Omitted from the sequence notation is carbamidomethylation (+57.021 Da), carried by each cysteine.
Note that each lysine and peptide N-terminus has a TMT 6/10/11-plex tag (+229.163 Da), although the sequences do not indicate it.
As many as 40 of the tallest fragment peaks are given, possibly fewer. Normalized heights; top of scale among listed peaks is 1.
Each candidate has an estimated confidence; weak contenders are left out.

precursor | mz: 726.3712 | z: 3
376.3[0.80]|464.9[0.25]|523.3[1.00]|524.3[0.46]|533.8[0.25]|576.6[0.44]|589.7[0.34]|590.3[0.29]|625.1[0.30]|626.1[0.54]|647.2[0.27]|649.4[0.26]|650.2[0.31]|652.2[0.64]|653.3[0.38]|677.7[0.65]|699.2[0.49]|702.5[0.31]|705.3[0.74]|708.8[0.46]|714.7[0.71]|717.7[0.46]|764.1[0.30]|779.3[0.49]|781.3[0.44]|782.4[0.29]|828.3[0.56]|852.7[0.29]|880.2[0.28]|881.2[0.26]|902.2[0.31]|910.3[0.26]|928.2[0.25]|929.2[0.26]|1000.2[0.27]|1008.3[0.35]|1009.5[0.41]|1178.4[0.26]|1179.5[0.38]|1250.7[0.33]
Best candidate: QLS(+79.97)LEGAGLAM(+15.99)EEFK
Match confidence: near certain
Close rivals: none
Elemental formula: C87[13C]8H156N19[15N]2O32PS; Calculated mass: 2176.0893 Da; Mass error: +1.1 ppm; Bond coverage: 8 of 14; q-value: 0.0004; Protein match: Synergin gamma (Synrg, Q5SV85); Position in protein: 742-756
Fragment annotation: 376.3 y1, 464.9 y5^2, 523.3 y2, 524.3 y2+i, 589.7 b9^2, 625.1 b10^2, 649.4 y10^2, 652.2 y3, 699.2 b11^2, 764.1 y4-17, 781.3 y4, 828.3 b13^2, 852.7 b14-98^2, 880.2 b5, 928.2 y5, 1008.3 b7, 1178.4 b9

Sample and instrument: Source organism: Mus musculus. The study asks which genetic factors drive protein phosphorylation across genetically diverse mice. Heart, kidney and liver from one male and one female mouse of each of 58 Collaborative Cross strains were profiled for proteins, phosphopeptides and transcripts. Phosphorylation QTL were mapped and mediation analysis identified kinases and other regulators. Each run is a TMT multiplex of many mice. Recorded for this sample: strain: Collaborative Cross strains (mixed in multiplex); material: liver; treatment: fasted 6 hours; extract: Fe-NTA phosphopeptide enrichment; multiplexed samples: male and female mice of 58 Collaborative Cross strains plus pooled reference. Digest: trypsin. Fragmented by CID. MS2 resolution: low (0.5 m/z tolerance).